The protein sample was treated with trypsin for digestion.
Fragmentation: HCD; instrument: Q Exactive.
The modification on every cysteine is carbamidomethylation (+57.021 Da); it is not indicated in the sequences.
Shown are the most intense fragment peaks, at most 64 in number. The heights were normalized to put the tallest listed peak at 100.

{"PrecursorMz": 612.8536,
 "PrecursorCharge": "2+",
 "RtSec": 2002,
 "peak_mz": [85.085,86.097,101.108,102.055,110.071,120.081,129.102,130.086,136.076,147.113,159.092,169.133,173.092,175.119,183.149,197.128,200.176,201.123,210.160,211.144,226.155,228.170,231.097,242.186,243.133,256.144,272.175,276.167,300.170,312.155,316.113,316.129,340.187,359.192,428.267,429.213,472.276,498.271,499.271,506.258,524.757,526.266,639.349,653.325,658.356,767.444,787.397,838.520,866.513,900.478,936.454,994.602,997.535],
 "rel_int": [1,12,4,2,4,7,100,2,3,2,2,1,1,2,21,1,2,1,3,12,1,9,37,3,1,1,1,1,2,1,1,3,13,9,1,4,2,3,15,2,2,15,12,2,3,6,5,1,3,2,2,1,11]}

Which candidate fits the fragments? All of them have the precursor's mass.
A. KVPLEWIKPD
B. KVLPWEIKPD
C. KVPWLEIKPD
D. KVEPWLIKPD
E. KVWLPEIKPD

KVPLEWIKPD, candidate A. Match counts for b and y ions: 11 for A, 9 for B, 9 for C, 8 for D and 8 for E.

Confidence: confident
Assigned peaks:
231.10 y2+
359.19 y3+
472.28 y4+
658.36 y5+
787.40 y6+
900.48 y7+
997.54 y8+
499.27 y8++
228.17 b2+
866.51 b7+
994.60 b8+
210.16 b2-H2O+
211.14 b2-NH3+
101.11 a1+
200.18 a2+
838.52 a7+
340.19 internal PLE
428.27 internal WIK
429.21 internal LEW
526.27 internal PLEW
639.35 internal PLEWI
767.44 internal PLEWIK
86.10 imm L/I
102.06 imm E
159.09 imm W